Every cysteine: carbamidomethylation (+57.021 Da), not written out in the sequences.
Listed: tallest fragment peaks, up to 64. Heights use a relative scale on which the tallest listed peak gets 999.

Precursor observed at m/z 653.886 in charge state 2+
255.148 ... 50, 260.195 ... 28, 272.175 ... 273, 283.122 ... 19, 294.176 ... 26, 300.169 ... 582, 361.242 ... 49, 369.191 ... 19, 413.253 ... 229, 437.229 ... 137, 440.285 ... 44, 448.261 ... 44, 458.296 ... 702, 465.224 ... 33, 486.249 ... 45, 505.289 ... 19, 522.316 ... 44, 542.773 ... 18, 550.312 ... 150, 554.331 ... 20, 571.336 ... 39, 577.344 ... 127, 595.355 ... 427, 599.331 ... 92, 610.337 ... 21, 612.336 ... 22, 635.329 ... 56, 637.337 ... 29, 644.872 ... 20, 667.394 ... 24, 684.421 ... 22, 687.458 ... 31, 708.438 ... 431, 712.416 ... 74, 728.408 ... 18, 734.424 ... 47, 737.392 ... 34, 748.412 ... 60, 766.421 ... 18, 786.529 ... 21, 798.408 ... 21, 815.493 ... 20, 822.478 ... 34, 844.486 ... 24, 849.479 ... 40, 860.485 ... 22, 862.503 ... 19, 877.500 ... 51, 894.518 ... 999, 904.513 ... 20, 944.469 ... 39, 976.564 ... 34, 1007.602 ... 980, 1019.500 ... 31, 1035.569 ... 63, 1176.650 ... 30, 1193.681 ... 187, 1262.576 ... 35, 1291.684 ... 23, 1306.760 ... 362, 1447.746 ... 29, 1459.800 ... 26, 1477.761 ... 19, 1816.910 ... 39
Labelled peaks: 260.195 (y2+); 361.242 (y3+); 458.296 (y4+); 595.355 (y5+); 708.438 (y6+); 894.518 (y7+); 1007.602 (y8+); 1193.681 (y9+); 300.169 (b2+); 413.253 (b3+); 599.331 (b4+); 712.416 (b5+); 849.479 (b6+); 440.285 (y4-H2O+); 577.344 (y5-H2O+); 1176.650 (y9-NH3+); 272.175 (a2+); 571.336 (a4+); 684.421 (a5+); 1306.760 (parent+); 437.229 (int(WLH)); 486.249 (int(WIW)); 550.312 (int(IWLH))
Ranking:
  LWIWLHPTLK, 0.99
Calculated monoisotopic mass: 1305.7598 Da
Explained intensity: 83%
Bonds covered: 8 of 9
Protein: Processing of 1, ribonuclease P/MRP family, (S. cerevisiae) (Pop1, Q8K205)
Observed mass: 1305.757 Da
Specificity: one end was not made by the enzyme

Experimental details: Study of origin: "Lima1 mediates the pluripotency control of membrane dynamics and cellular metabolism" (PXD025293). organism=Mus musculus. Proximity-biotinylated lysates (1 mg) digested with LysC/trypsin; biotinylated peptides enriched with anti-biotin antibody beads; C18 Stage tips; nanoElute C18 90 min gradient; timsTOF Pro positive mode PASEF. Conditions of this sample: treatment: proximity-dependent biotinylation of Lima1 interactors; extract: anti-biotin antibody enrichment of biotinylated peptides. Digestion of the proteins employed trypsin. Instrument used: timsTOF Pro. Note that fragments of known charge are reported as if singly charged.